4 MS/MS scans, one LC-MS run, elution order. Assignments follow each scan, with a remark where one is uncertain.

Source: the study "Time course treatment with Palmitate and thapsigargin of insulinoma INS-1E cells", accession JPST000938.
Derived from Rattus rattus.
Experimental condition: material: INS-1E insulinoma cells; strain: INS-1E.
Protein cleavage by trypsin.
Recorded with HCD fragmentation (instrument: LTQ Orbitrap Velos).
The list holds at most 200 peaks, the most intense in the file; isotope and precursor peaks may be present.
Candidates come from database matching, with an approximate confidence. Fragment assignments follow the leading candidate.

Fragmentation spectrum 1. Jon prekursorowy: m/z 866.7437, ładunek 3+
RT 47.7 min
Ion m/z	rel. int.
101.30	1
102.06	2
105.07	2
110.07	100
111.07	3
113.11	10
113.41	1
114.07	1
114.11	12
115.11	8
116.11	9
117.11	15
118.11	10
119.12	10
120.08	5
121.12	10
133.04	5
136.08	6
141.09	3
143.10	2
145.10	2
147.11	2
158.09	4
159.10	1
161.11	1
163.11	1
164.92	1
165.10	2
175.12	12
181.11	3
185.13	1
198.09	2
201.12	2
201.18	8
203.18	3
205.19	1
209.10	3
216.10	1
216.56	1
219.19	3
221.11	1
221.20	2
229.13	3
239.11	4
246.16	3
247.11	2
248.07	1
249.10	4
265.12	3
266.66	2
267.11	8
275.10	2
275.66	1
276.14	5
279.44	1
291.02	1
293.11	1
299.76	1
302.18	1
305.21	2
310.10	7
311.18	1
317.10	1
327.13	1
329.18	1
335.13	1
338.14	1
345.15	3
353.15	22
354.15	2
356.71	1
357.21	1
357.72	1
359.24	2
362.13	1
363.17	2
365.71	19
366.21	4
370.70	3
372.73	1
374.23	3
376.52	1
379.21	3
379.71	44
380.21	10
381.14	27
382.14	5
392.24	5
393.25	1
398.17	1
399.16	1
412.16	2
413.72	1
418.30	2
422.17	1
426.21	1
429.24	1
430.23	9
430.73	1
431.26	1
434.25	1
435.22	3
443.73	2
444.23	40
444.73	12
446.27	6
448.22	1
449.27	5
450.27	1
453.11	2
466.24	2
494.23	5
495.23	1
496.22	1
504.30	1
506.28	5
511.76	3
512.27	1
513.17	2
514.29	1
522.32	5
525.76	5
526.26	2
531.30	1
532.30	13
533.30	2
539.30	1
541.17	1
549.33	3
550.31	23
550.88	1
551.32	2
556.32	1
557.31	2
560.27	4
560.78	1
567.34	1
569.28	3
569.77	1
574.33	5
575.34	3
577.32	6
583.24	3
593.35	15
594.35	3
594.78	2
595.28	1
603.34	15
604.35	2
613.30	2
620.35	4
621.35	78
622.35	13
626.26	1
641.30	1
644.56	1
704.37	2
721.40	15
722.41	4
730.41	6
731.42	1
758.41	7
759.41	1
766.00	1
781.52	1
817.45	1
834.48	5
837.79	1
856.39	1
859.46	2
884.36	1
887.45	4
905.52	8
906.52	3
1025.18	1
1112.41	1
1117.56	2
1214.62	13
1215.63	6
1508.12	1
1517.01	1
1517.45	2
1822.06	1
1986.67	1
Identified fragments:
175.12 y1 +R
246.16 y2 +A
359.24 y3 +L
446.27 y4 +S
574.33 y5 +Q
721.40 y6 +F
834.48 y7 +I
905.52 y8 +A
1117.56 y10 +D[Dehydrated]D
1214.62 y11 +P
856.39 y15^2
392.24 b1 +[iTRAQ8plex]-S
449.27 b2 +G
550.31 b3 +T
621.35 b4 +A
758.41 b5 +H
379.71 b5^2
887.45 b6 +E
444.23 b6^2
525.76 b7^2 +Y
569.28 b8^2 +S
158.09 y1-NH3
229.13 y2-NH3
429.24 y4-NH3
556.32 y5-H2O
557.31 y5-NH3
704.37 y6-NH3
817.45 y7-NH3
431.26 b2-H2O
532.30 b3-H2O
603.34 b4-H2O
370.70 b5-H2O^2
435.22 b6-H2O^2
560.27 b8-H2O^2
522.32 a3
593.35 a4
730.41 a5
859.46 a6
181.11 AH-CO internal
185.13 AI internal
198.09 QS-H2O internal
201.12 SL internal
209.10 AH internal
216.10 QS internal
239.11 HE-CO internal
248.07 SC[Carbamidomethyl] internal
249.10 HE-H2O internal
265.12 EY-CO internal
267.11 HE internal
275.10 EY-H2O internal
276.14 FQ internal
293.11 EY internal
310.10 PD[Dehydrated]D internal
329.18 QSL internal
338.14 AHE internal
345.15 FQS-H2O internal
363.17 FQS internal
381.14 PD[Dehydrated]DA internal
494.23 PD[Dehydrated]DAI internal
641.30 PD[Dehydrated]DAIF internal
102.06 E immonium
110.07 H immonium
133.04 C(cam) immonium
136.08 Y immonium
305.21 cleaved tag
113.11 reporter
114.11 reporter
115.11 reporter
116.11 reporter
117.11 reporter
118.11 reporter
119.12 reporter
121.12 reporter
111.07 H immonium isotope
380.21 b5^2 isotope
382.14 PD[Dehydrated]DA internal isotope
444.73 b6^2 isotope
450.27 b2 isotope
495.23 PD[Dehydrated]DAI internal isotope
526.26 b7^2 isotope
533.30 b3-H2O isotope
551.32 b3 isotope
560.78 b8-H2O^2 isotope
569.77 b8^2 isotope
575.34 y5 isotope
594.35 a4 isotope
604.35 b4-H2O isotope
622.35 b4 isotope
722.41 y6 isotope
731.42 a5 isotope
759.41 b5 isotope
906.52 y8 isotope
1215.63 y11 isotope
Best match: [iTRAQ8plex]-SGTAHEYSSC[Carbamidomethyl]PD[Dehydrated]DAIFQSLAR, 45%; else [iTRAQ8plex]-SGTAHEYSSC[Carbamidomethyl]PDD[Dehydrated]AIFQSLAR, 45%
The fragments leave the site open.

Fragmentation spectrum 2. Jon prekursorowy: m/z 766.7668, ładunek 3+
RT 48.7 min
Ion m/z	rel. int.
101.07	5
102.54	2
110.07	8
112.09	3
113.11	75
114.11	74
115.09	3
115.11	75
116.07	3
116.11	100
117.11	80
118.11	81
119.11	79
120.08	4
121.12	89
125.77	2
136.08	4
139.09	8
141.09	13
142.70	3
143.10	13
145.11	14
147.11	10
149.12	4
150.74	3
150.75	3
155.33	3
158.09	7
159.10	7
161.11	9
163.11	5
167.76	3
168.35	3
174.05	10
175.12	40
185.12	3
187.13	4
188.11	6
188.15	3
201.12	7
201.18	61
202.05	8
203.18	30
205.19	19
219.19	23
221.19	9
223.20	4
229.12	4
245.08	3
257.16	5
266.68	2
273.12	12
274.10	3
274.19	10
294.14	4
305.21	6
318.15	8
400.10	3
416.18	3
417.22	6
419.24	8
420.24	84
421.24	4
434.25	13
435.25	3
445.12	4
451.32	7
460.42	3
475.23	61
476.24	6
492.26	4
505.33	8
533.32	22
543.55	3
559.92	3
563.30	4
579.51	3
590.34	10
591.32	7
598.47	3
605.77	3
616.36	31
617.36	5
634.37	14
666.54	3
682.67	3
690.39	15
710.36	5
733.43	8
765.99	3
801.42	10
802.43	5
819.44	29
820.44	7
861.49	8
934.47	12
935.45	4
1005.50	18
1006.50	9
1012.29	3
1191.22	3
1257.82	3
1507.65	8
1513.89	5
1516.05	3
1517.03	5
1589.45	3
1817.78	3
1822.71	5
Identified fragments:
175.12 y1 +R
274.19 y2 +V
492.26 y3 +W[Dioxidation]
591.32 y4 +V
690.39 y5 +V
819.44 y6 +E
934.47 y7 +D
1005.50 y8 +A
420.24 b1 +[iTRAQ8plex]-D
533.32 b2 +L
634.37 b3 +T
733.43 b4 +V
861.49 b5 +Q
158.09 y1-NH3
257.16 y2-NH3
475.23 y3-NH3
801.42 y6-H2O
616.36 b3-H2O
505.33 a2
201.12 TV internal
229.12 EV internal
245.08 DE internal
318.15 VW[Dioxidation] internal
417.22 VVW[Dioxidation] internal
101.07 Q immonium
112.09 R-NH3 immonium
305.21 cleaved tag
113.11 reporter
114.11 reporter
115.11 reporter
116.11 reporter
117.11 reporter
118.11 reporter
119.11 reporter
121.12 reporter
421.24 b1 isotope
476.24 y3-NH3 isotope
617.36 b3-H2O isotope
802.43 y6-H2O isotope
820.44 y6 isotope
1006.50 y8 isotope
Best match: [iTRAQ8plex]-DLTVQK[iTRAQ8plex]ADEVVW[Dioxidation]VR, 90%

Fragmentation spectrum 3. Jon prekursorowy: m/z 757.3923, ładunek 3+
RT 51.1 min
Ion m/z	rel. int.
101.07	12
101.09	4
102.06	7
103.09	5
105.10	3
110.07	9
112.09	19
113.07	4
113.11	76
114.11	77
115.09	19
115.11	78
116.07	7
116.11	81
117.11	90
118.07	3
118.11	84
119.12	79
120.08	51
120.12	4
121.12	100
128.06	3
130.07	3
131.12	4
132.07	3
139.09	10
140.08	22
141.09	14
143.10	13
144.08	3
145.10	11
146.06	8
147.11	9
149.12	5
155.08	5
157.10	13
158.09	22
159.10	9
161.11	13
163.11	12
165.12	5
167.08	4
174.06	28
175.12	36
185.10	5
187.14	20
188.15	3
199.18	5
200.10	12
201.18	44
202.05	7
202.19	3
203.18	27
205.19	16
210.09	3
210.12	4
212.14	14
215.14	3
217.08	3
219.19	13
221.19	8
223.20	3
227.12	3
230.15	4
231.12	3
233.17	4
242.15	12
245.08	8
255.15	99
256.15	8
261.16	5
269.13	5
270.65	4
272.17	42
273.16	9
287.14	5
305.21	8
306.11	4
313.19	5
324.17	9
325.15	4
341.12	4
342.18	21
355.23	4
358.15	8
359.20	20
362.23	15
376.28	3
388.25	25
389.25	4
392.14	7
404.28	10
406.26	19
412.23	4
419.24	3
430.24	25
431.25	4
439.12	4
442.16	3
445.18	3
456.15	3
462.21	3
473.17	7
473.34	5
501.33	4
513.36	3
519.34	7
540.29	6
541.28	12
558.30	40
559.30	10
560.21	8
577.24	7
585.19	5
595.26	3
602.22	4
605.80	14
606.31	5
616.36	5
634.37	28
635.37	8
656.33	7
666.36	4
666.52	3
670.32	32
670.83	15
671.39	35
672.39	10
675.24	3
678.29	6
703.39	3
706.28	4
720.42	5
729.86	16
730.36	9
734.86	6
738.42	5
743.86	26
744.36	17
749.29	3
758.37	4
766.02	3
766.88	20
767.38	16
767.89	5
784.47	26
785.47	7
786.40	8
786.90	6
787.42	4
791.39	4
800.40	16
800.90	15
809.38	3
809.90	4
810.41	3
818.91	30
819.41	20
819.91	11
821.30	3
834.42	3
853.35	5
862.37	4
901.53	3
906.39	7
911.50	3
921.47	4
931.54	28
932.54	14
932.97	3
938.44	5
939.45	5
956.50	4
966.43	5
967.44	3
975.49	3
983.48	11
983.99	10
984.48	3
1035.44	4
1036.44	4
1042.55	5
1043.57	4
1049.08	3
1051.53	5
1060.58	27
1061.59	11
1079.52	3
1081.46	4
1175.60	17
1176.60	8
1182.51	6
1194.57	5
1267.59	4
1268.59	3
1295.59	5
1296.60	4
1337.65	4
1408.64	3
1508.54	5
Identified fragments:
175.12 y1 +R
272.17 y2 +P
359.20 y3 +S
430.24 y4 +A
558.30 y5 +Q
671.39 y6 +I
784.47 y7 +L
931.54 y8 +F
1060.58 y9 +E
1175.60 y10 +D
666.36 y11^2 +R
818.91 y13^2 +SW[Dioxidation]
932.97 y15^2 +LD
406.26 b1 +[iTRAQ8plex]-T
519.34 b2 +L
634.37 b3 +D
605.80 b7^2
670.32 b8^2 +E
743.86 b9^2 +F
800.40 b10^2 +L
956.50 b13^2 +IQA
158.09 y1-NH3
255.15 y2-NH3
342.18 y3-NH3
412.23 y4-H2O
540.29 y5-H2O
270.65 y5-H2O^2
766.88 y12-NH3^2
809.90 y13-H2O^2
501.33 b2-H2O
616.36 b3-H2O
703.39 b4-H2O
921.47 b5-H2O
791.39 b10-H2O^2
157.10 SP-CO internal
167.08 SP-H2O internal
185.10 SP internal
200.10 QA internal
217.08 DE-CO internal
233.17 FL-CO internal
242.15 IQ internal
245.08 DE internal
261.16 FL internal
269.13 QAS-H2O internal
287.14 QAS internal
306.11 SW[Dioxidation] internal
313.19 IQA internal
355.23 LIQ internal
392.14 DEF internal
462.21 SW[Dioxidation]R internal
577.24 DSW[Dioxidation]R internal
101.07 Q immonium
102.06 E immonium
112.09 R-NH3 immonium
305.21 cleaved tag
113.11 reporter
114.11 reporter
115.11 reporter
116.11 reporter
117.11 reporter
118.11 reporter
119.12 reporter
120.12 reporter
121.12 reporter
256.15 y2-NH3 isotope
431.25 y4 isotope
559.30 y5 isotope
606.31 b7^2 isotope
635.37 b3 isotope
670.83 b8^2 isotope
672.39 y6 isotope
744.36 b9^2 isotope
767.38 y12-NH3^2 isotope
767.89 y12-NH3^2 2nd isotope
785.47 y7 isotope
800.90 b10^2 isotope
810.41 y13-H2O^2 isotope
819.41 y13^2 isotope
819.91 y13^2 2nd isotope
932.54 y8 isotope
1061.59 y9 isotope
1176.60 y10 isotope
Best match: [iTRAQ8plex]-TLDSW[Dioxidation]RDEFLIQASPR, 85%

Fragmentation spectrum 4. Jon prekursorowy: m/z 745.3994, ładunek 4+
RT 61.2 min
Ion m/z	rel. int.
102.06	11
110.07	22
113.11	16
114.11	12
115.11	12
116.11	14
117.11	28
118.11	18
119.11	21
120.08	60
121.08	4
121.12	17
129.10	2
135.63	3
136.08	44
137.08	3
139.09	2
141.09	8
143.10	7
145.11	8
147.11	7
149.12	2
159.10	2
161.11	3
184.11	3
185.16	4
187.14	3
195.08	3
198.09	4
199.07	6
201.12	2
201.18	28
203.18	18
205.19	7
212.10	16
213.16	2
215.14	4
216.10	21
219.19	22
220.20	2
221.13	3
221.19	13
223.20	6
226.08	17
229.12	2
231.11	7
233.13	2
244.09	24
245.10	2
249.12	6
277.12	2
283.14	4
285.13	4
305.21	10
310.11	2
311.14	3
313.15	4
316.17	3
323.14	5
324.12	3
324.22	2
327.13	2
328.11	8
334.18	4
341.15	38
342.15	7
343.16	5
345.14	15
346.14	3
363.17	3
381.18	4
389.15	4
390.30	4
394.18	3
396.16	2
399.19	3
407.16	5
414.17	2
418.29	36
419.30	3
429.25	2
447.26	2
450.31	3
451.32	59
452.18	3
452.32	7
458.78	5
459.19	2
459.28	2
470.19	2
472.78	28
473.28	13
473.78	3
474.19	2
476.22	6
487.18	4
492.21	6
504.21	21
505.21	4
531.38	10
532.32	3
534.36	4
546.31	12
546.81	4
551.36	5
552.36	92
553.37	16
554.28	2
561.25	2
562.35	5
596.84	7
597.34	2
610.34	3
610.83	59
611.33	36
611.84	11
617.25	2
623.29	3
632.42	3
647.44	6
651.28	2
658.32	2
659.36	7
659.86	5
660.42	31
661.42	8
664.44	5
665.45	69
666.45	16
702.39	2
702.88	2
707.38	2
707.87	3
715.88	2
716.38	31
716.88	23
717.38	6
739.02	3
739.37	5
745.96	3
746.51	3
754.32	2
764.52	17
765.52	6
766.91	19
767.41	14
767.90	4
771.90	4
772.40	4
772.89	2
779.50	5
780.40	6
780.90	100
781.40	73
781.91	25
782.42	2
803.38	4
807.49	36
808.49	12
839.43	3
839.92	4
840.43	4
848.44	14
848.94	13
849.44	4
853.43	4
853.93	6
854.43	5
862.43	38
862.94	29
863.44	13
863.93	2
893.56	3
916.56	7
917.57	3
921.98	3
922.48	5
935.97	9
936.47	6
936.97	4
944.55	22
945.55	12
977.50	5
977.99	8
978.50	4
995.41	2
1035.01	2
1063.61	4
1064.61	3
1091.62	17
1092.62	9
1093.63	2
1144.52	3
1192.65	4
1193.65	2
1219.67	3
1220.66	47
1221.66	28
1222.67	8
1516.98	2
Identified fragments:
451.32 y1 +K[iTRAQ8plex]
552.36 y2 +T
665.45 y3 +L
764.52 y4 +V
893.56 y5 +E
418.29 b1 +[iTRAQ8plex]-I
531.38 b2 +L
660.42 b3 +E
807.49 b4 +F
944.55 b5 +H
472.78 b5^2
1091.62 b6 +F
546.31 b6^2
1220.66 b7 +E
610.83 b7^2
659.36 b8^2 +P
716.38 b9^2 +N
780.90 b10^2 +E
862.43 b11^2 +Y
935.97 b12^2 +F
534.36 y2-H2O
647.44 y3-H2O
324.22 y3-H2O^2
746.51 y4-H2O
707.38 b9-H2O^2
707.87 b9-NH3^2
771.90 b10-H2O^2
853.43 b11-H2O^2
853.93 b11-NH3^2
390.30 a1
632.42 a3
779.50 a4
916.56 a5
1063.61 a6
1192.65 a7
184.11 PN-CO internal
185.16 VL-CO internal
187.14 LT-CO internal
198.09 TN-H2O internal
201.12 EV-CO internal
212.10 PN internal
213.16 VL internal
215.14 LT internal
216.10 TN internal
221.13 FT-CO internal
226.08 NE-H2O internal
229.12 EV internal
231.11 FT-H2O internal
244.09 NE internal
249.12 FT internal
277.12 EF internal
283.14 YF-CO internal
285.13 FH internal
311.14 YF internal
323.14 EPN-H2O internal
327.13 TNE-H2O internal
341.15 EPN internal
343.16 NEV internal
345.14 TNE internal
363.17 FTN internal
389.15 NEY-H2O internal
396.16 EFH-H2O internal
407.16 NEY internal
414.17 EFH internal
470.19 EPNE internal
492.21 FTNE internal
504.21 PNEY internal
561.25 EFHF internal
651.28 PNEYF internal
102.06 E immonium
110.07 H immonium
136.08 Y immonium
305.21 cleaved tag
113.11 reporter
114.11 reporter
115.11 reporter
116.11 reporter
117.11 reporter
118.11 reporter
119.11 reporter
121.12 reporter
137.08 Y immonium isotope
245.10 NE internal isotope
342.15 EPN internal isotope
346.14 TNE internal isotope
419.30 b1 isotope
452.32 y1 isotope
473.28 b5^2 isotope
473.78 b5^2 2nd isotope
505.21 PNEY internal isotope
546.81 b6^2 isotope
553.37 y2 isotope
611.33 b7^2 isotope
611.84 b7^2 2nd isotope
659.86 b8^2 isotope
661.42 b3 isotope
666.45 y3 isotope
716.88 b9^2 isotope
717.38 b9^2 2nd isotope
765.52 y4 isotope
772.40 b10-H2O^2 isotope
772.89 b10-H2O^2 2nd isotope
781.40 b10^2 isotope
781.91 b10^2 2nd isotope
782.42 b10^2 3rd isotope
808.49 b4 isotope
854.43 b11-NH3^2 isotope
862.94 b11^2 isotope
863.44 b11^2 2nd isotope
863.93 b11^2 3rd isotope
917.57 a5 isotope
936.47 b12^2 isotope
936.97 b12^2 2nd isotope
945.55 b5 isotope
1064.61 a6 isotope
1092.62 b6 isotope
1093.63 b6 2nd isotope
1193.65 a7 isotope
1221.66 b7 isotope
1222.67 b7 2nd isotope
Best match: [iTRAQ8plex]-ILEFHFEPNEYFTNEVLTK[iTRAQ8plex], 99%